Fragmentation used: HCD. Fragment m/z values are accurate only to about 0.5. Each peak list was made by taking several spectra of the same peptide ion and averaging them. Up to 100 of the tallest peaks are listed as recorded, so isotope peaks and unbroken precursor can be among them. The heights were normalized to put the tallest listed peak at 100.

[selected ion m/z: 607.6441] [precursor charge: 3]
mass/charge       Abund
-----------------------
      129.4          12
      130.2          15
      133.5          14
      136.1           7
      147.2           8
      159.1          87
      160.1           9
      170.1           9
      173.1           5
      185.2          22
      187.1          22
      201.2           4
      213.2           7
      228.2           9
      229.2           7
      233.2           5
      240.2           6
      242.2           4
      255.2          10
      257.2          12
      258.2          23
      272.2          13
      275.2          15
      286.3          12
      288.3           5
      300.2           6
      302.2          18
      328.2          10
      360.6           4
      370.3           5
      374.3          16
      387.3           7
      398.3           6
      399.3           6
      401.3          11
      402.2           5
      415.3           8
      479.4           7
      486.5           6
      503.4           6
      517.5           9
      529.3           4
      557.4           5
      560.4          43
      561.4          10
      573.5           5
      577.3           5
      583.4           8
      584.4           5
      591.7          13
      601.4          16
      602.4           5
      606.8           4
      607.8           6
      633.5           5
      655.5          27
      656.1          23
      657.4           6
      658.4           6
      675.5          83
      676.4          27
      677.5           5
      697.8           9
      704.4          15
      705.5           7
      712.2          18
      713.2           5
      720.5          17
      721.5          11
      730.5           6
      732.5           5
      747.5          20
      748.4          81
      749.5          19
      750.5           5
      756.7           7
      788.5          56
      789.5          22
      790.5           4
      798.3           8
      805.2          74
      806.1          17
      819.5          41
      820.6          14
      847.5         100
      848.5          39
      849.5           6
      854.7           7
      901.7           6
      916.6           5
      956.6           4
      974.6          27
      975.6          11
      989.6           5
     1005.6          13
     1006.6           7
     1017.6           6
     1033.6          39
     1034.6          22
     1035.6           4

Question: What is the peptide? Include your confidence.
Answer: DDRLTFVWLDGEVQK
Reliability: secure

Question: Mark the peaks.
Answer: 130.2 [y1-NH3] | 147.2 [y1] | 159.1 [imm. W] | 213.2 [b2-H2O] | 257.2 [y2-H2O] | 275.2 [y2] | 370.3 [b3-NH3] | 374.3 [y3] | 387.3 [b3] | 415.3 [b7-H2O++] | 503.4 [y4] | 517.5 [b8++] | 560.4 [y5] | 561.4 [y5 M+1] | 583.4 [b5-H2O] | 601.4 [b5] | 602.4 [b5 M+1] | 657.4 [y6-H2O] | 675.5 [y6] | 676.4 [y6 M+1] | 720.5 [a6] | 730.5 [b6-H2O] | 748.4 [b6] | 749.5 [b6 M+1] | 788.5 [y7] | 789.5 [y7 M+1] | 847.5 [b7] | 848.5 [b7 M+1] | 956.6 [y8-H2O] | 974.6 [y8] | 975.6 [y8 M+1] | 1033.6 [b8] | 1034.6 [b8 M+1]

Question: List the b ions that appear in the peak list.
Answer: b3, b5, b6, b7 and b8.

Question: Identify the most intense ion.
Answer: The ion at m/z 847.5 is b7, corresponding to the first 7 residues (DDRLTFV), charge 1+.